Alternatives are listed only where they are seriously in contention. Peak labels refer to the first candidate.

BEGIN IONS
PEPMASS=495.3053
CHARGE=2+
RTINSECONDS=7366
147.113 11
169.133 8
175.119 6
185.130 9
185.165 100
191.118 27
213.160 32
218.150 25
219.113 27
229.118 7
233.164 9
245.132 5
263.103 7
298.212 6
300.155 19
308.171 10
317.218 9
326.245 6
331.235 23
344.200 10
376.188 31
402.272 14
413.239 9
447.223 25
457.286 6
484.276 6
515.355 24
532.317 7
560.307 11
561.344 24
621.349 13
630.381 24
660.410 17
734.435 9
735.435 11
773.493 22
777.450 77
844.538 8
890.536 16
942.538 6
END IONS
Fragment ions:
| m/z | ion |
|---|---|
| 147.113 | y1 |
| 218.150 | y2 |
| 331.235 | y3 |
| 402.272 | y4 |
| 515.355 | y5 |
| 630.381 | y6 |
| 777.450 | y7 |
| 890.536 | y8 |
| 213.160 | b2 |
| 185.165 | a2 |
| 185.130 | int LA |
| 229.118 | int DL |
| 263.103 | int FD |
| 298.212 | int LAL |
| 300.155 | int DLA |
| 376.188 | int LFD |
| 413.239 | int DLAL |
| 447.223 | int FDLA |
Call: VLFDLALAK, probability 99%
Error: +0.3 ppm
Cleavages seen: 8 of 8
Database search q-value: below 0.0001
Source protein: Cation tolerance protein CutA (B9G79_10525, A0A1Z3N920)
Location: 350-358
Taxon: Bdellovibrio bacteriovorus
Further peaks fit a co-eluting peptide: LGHIELATPVAHIWFLR [z=4] - y1 175.119, b3 308.171, y4 621.349, y5 734.435, y7 942.538

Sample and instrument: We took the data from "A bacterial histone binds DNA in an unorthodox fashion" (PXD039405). Sample details: organism: Bdellovibrio bacteriovorus; material: cells; extract: whole cell extract; method: Q Exactive, HCD, 120 min gradient. Proteins were subjected to digestion with trypsin. Fragmentation was done with HCD.